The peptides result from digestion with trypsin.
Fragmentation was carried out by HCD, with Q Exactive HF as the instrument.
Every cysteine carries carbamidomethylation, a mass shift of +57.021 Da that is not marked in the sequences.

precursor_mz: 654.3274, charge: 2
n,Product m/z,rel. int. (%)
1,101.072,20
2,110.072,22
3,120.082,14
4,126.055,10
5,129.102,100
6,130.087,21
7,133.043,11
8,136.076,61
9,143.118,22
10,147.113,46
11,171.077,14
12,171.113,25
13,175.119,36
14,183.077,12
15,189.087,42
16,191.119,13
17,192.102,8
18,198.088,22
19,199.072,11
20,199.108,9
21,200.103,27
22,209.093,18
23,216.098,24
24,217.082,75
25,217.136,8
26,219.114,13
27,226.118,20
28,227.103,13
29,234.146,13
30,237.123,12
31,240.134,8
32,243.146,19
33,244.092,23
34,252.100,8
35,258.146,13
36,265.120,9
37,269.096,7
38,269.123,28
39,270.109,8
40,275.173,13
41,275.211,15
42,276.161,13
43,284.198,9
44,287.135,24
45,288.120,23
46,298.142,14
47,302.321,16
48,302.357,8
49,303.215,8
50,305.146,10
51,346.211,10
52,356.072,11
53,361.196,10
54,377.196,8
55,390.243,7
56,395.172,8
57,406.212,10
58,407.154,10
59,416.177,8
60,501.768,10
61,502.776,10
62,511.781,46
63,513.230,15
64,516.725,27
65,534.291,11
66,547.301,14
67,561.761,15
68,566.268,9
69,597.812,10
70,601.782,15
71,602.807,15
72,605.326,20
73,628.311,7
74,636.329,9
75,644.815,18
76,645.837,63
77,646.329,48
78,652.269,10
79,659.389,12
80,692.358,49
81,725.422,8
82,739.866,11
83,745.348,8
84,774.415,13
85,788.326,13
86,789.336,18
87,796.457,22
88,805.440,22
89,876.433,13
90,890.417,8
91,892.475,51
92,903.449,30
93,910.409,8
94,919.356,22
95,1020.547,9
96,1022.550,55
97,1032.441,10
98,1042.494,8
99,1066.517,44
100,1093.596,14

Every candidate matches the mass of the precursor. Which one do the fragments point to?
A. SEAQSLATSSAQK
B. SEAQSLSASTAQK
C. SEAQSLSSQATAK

It's B: SEAQSLSASTAQK.

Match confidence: 0.99
Peak assignments:
101.072  Q immonium
129.102  y1-H2O
130.087  y1-NH3
147.113  y1
189.087  a2
199.072  b2-H2O
217.082  b2
258.146  y2-NH3
269.123  int. AQS-H2O
270.109  b3-H2O
275.173  y2
287.135  int. AQS
288.120  b3
346.211  y3
416.177  b4
501.768  y10-H2O++
534.291  y5
605.326  y6
692.358  y7
805.440  y8
892.475  y9
1020.547  y10
Likely interfering peptide: NKYEDEINKR, charge 2, m/z 654.83; its peaks: y1 175.119, b2 243.146, y2 303.215, b3 406.212, y5 659.389, y6 774.415, y7 903.449, y8 1066.517